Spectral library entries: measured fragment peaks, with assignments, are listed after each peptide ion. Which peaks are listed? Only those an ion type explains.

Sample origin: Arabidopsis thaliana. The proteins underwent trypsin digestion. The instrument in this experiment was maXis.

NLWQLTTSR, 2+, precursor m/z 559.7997
  228.135 <28%> (b2)
  245.127 <24%> (y2-NH3)
  363.195 <42%> (y3)
  437.224 <37%> (y7-H2O(2+))
  464.246 <65%> (y4)
  542.275 <28%> (b4)
  577.327 <62%> (y5)
  688.366 <84%> (y6-NH3)
  705.388 <100%> (y6)
  891.466 <57%> (y7)
P(correct): 99%